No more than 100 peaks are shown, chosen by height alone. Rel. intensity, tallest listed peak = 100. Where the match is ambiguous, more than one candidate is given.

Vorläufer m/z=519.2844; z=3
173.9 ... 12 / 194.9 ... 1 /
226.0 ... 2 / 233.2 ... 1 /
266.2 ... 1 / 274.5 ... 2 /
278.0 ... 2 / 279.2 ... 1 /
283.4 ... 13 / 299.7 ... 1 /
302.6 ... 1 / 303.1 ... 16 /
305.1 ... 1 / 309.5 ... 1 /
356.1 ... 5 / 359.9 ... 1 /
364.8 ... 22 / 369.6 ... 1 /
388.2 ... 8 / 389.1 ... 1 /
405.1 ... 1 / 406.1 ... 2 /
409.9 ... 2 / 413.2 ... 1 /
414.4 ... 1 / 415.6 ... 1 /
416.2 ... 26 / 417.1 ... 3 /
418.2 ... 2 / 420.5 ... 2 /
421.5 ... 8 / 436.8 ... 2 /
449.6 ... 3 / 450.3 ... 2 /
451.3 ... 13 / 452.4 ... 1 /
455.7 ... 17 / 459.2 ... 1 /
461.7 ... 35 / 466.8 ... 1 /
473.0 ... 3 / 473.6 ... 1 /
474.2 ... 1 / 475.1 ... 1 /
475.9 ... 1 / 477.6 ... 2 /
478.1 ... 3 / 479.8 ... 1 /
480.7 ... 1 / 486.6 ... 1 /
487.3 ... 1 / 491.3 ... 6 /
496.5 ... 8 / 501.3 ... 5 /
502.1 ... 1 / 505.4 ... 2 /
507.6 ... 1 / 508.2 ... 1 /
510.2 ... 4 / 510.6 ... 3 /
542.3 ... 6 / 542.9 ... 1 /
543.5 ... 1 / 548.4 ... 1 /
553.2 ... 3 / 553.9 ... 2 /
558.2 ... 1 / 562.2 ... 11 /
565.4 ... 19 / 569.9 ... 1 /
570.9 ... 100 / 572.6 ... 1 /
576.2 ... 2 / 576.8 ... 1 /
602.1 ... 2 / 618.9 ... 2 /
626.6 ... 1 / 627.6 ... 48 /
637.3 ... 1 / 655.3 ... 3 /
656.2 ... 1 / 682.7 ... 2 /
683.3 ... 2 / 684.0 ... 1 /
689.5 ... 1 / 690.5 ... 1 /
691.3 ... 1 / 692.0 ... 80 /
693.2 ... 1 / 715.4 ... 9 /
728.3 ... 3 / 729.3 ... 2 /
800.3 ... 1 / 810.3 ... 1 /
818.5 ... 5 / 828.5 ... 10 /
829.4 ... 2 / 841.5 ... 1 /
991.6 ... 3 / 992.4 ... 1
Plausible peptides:
- (ac)-MELGELLYNK(tmtpro) (confidence 0.99)
Calculated monoisotopic mass: 1554.8288 Da
Error: +1.6 ppm
Source protein: Dynactin subunit 5 (Dctn5, Q9QZB9)
Identified fragments:
y1 451.3
y2 565.4
y2++ 283.4
y3 728.3
y3++ 364.8
y4++ 421.5
y5++ 478.1
y6++ 542.3
y7++ 570.9
y8++ 627.6
y9++ 692.0
b1 173.9
b2 303.1
b3 416.2
b4 473.0
b6 715.4
b7 828.5
b8 991.6
b8++ 496.5
b9++ 553.2
a3 388.2
y7-H2O++ or y7-NH3++ 562.2
b3 isotope 417.1
y1 isotope 452.4
y3 isotope 729.3
b7 isotope 829.4

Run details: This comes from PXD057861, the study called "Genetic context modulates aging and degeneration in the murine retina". The sample derives from Mus musculus. The sample: material: retina; mixed conditions: nine mouse strains at 4, 12 and 18 months, both sexes, plus pooled carrier channel. The digesting enzyme was trypsin. The mass spectrometer used was Orbitrap Eclipse, with CID as the fragmentation method. Fragments were measured at unit resolution, so match them within 0.5 m/z.